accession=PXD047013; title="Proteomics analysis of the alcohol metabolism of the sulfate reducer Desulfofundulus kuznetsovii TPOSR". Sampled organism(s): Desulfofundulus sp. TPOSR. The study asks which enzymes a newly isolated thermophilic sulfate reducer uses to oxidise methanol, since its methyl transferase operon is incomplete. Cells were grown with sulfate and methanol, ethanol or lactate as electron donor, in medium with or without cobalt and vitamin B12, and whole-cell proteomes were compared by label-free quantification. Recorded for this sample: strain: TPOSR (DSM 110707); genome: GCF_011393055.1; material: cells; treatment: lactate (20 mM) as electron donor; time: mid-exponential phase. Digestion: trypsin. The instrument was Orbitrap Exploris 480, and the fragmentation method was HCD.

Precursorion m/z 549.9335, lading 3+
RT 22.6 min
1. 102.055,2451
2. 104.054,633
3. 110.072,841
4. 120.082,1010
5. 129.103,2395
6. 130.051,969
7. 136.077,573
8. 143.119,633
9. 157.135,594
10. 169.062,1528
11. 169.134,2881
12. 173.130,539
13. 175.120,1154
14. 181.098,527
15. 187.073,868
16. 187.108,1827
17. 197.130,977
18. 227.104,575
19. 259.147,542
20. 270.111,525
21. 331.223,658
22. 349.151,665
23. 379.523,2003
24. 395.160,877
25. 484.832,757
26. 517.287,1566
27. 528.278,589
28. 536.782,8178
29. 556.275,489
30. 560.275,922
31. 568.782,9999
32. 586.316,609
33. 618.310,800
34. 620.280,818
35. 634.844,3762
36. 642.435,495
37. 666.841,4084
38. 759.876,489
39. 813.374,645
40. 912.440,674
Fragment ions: [(175.120, "y1"), (331.223, "y2"), (517.287, "y4"), (259.147, "y4^2+"), (568.782, "y9^2+"), (618.310, "y10^2+"), (666.841, "y11^2+"), (759.876, "y13^2+"), (187.073, "b2"), (536.782, "y9-CH4SO^2+"), (560.275, "y9-NH3^2+"), (586.316, "y10-CH4SO^2+"), (634.844, "y11-CH4SO^2+"), (169.062, "b2-H2O"), (395.160, "b4-H2O"), (102.055, "a1"), (169.134, "internal-PV-CO"), (197.130, "internal-PV"), (227.104, "internal-EP"), (620.280, "internal-PM[+15.9949]FID"), (104.054, "imm(M)"), (120.082, "imm(F)")]
Proposed sequence: EGEPVPM[+15.9949]FIDGERR (99%)
Molecular formula: C70H110N20O24S | Calculated mass: 1646.7723 Da | Error: +3.9 ppm | Explained intensity: 74% | Bond coverage: 8 of 13 | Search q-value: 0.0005 | Source protein: Tetratricopeptide repeat-containing protein (SAMN02745219_01512, A0A1M6FQ53) | Protein positions: 310-323 | Order not shown by the fragments: P6-D10, G11-E12